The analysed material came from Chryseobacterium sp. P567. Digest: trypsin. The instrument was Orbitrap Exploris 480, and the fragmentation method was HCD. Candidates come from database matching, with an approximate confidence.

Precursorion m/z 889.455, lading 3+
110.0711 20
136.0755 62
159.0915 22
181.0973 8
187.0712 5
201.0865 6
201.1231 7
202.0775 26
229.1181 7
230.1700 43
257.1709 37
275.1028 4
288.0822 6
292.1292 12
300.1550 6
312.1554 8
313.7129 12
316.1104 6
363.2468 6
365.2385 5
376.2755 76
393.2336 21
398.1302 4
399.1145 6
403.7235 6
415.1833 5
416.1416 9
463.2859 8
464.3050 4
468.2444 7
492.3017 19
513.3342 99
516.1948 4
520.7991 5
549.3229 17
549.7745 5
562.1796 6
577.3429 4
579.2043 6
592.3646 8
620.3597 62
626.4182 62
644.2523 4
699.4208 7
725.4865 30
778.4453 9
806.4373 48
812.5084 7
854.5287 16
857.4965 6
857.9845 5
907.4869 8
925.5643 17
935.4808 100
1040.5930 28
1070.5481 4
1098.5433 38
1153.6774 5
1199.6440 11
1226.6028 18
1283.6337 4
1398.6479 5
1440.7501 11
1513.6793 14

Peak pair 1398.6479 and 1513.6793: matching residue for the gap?
For a gap of 115.0314, the match is aspartate (D), with residue mass 115.0269.

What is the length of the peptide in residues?
19 residues.

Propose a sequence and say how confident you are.
[TMT6plex]-YVGAWEYQGDDIN[Deamidated]AEVLHK[TMT6plex], almost certain, 99%

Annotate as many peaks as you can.
b6	935.4808
y2	513.3342
y1	376.2755
y3	626.4182
b4	620.3597
imm Y	136.0755
b5	806.4373
cleaved tag	230.1700
b7	1098.5433
y2^2	257.1709
y4	725.4865
y7	1040.5930
imm W	159.0915
b1	393.2336
imm H	110.0711
b2	492.3017
b8	1226.6028
b3	549.3229
y6	925.5643
y5	854.5287
b11	1513.6793
y3^2	313.7129
internal YQ	292.1292
y11	1440.7501
a5	778.4453
internal QGDD	416.1416
y6^2	463.2859
a6	907.4869
a4	592.3646
internal DI	229.1181
internal DI-CO	201.1231
internal IN[Deamidated]A	300.1550
y4^2	363.2468
internal AE	201.0865
internal GDD	288.0822
b10	1398.6479
internal DIN[Deamidated]A	415.1833
internal N[Deamidated]A	187.0712
y8	1153.6774
y7^2	520.7991
a1	365.2385
a7	1070.5481
y8^2	577.3429
b9	1283.6337
a2	464.3050